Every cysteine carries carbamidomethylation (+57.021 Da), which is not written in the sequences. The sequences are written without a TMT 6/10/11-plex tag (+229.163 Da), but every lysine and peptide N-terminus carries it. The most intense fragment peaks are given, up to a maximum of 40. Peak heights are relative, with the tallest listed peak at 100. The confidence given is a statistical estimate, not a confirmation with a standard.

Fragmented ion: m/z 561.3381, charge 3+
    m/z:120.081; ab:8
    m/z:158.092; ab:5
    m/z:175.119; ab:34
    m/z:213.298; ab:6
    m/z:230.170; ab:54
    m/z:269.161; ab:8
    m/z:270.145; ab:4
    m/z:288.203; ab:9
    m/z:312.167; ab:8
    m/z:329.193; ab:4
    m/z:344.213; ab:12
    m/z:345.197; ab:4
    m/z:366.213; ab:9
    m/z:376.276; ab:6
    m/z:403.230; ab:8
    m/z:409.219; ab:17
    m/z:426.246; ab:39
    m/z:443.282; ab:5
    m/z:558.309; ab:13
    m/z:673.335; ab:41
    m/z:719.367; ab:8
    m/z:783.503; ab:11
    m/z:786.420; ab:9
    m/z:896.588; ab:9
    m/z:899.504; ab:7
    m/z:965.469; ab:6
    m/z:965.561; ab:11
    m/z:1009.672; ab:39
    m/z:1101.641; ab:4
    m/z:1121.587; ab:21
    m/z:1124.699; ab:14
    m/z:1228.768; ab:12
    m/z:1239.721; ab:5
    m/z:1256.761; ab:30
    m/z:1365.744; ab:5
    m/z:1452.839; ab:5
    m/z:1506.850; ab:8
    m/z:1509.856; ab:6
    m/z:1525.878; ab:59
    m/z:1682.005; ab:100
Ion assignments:
158.092 → y1-NH3
175.119 → y1
230.170 → whole tag
312.167 → y3-NH3
329.193 → y3
344.213 → b1
409.219 → y4-NH3
426.246 → y4
443.282 → b2
558.309 → b3
673.335 → b4
783.503 → y5
786.420 → b5
896.588 → y6
899.504 → b6
1009.672 → y7
1124.699 → y8
1228.768 → a7
1239.721 → y9
1256.761 → b7
1682.005 → precursor
Candidate: NVDDILKPPGR
Reliability: 0.99
Modified residues: only the fixed ones | Chemical formula: C69[13C]8H130N18[15N]2O21 | Explained intensity: 71% | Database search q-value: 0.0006 | From protein: YLP motif-containing protein 1 (YLPM1, P49750) | Measured neutral mass: 1680.992 Da | Residues whose order the peaks leave open: P9-G10

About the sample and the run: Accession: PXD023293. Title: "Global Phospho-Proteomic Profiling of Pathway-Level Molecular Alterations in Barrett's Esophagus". The sample was taken from Homo sapiens. Recorded for this sample: material: esophageal biopsy; multiplexed: Barrett's esophagus, paired adjacent normal and non-Barrett's control biopsies. For digestion, trypsin was used. Instrument: Q Exactive HF-X. Charge deconvolution was applied to those fragments whose charge was readable.